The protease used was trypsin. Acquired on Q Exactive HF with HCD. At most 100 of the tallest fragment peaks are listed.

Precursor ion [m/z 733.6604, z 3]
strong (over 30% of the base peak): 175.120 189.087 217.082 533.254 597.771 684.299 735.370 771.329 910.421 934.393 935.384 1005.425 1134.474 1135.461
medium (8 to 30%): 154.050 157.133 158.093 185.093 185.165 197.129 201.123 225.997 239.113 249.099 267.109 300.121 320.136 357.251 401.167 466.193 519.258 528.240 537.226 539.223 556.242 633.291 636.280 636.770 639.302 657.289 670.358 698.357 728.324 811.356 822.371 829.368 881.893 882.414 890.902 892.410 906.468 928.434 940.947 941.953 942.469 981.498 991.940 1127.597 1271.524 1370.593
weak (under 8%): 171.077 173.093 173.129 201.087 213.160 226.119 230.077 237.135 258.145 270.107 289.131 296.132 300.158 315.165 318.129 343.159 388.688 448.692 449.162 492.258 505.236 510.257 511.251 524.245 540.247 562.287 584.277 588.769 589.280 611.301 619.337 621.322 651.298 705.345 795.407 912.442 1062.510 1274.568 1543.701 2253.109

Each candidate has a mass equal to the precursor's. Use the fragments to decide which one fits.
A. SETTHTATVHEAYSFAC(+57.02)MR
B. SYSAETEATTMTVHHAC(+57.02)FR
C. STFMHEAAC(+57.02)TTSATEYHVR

Candidate A, SETTHTATVHEAYSFAC(+57.02)MR.

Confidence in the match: very strong
Ions assigned: y8 (1005.425) | y7 (934.393) | y9 (1134.474) | y6 (771.329) | b9-H2O (910.421) | b10 2+ (533.254) | y1 (175.120) | b2 (217.082) | y5 (684.299) | a2 (189.087) | b11 2+ (597.771) | int(TH) (239.113) | b9 (928.434) | b8-H2O (811.356) | y10 (1271.524) | y4 (537.226) | int(HE) (267.109) | y10 2+ (636.280) | b8 (829.368) | y14 2+ (822.371) | b12 2+ (633.291) | y3 (466.193) | y15 2+ (890.902) | b7 (728.324) | b6 (657.289) | b6-H2O 2+ (320.136) | int(HE-H2O) (249.099) | y1-NH3 (158.093) | b5 (556.242) | int(TV) (201.123) | y15-H2O 2+ (881.893) | y17 2+ (991.940) | a5 (528.240) | y11 (1370.593) | b4-H2O (401.167) | b3-H2O (300.121) | int(TV-CO) (173.129) | b3 (318.129) | b10-H2O 2+ (524.245) | int(TA) (173.093) | int(EA) (201.087) | b11-H2O 2+ (588.769) | y3-NH3 (449.162) | y2-NH3 (289.131) | int(VH) (237.135)